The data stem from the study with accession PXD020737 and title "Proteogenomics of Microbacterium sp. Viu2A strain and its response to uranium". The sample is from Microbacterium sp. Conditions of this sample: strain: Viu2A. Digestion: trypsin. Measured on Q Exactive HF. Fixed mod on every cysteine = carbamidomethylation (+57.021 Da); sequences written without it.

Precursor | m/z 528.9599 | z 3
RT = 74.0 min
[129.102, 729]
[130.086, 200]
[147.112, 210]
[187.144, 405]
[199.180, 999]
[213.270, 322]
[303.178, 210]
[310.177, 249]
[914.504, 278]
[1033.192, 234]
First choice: LLGDGSKFGVSITYK
Confidence: tentative, 60%
Alternative assignments: another sequence or form, tentative, 40%
Neutral mass: 1583.858 Da
Annotated peaks:
[129.102, 729] [y1-18]
[130.086, 200] [y1-17]
[147.112, 210] [y1]
[187.144, 405] [none]
[199.180, 999] [a2]
[213.270, 322] [none]
[303.178, 210] [none]
[310.177, 249] [y2]
[914.504, 278] [y8]
[1033.192, 234] [none]